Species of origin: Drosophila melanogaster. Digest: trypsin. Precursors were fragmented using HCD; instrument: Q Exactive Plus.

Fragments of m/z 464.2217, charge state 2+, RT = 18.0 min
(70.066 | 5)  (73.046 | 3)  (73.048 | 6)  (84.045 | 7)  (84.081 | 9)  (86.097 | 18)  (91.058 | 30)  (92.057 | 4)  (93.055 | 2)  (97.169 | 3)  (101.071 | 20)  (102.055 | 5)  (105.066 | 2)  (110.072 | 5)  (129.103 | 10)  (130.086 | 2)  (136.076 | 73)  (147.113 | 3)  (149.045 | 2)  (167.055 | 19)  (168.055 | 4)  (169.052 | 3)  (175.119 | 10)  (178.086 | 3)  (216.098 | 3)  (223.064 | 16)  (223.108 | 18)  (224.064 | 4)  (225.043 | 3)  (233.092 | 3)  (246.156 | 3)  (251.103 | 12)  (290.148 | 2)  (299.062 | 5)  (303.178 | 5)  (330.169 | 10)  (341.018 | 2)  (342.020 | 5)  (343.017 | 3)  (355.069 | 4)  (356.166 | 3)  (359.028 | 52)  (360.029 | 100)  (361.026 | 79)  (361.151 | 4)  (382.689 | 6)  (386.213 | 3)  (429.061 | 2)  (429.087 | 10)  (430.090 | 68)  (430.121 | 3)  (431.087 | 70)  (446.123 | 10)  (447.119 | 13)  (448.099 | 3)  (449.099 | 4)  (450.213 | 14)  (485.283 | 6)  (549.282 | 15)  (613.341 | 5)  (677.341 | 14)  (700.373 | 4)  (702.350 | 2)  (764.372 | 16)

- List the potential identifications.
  {"YSQVM(+15.99)QR": "99%"}

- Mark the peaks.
  Q-NH3 immonium 84.045; Q immonium 101.071; Y immonium 136.076; y1 175.119; a2 223.108; b2-H2O 233.092; b2 251.103; y2 303.178; b3-H2O 361.151; y6++ 382.689; y3-CH4SO 386.213; y3 450.213; y4-CH4SO 485.283; y4 549.282; y5-CH4SO 613.341; y5 677.341; y6-CH4SO 700.373; y6 764.372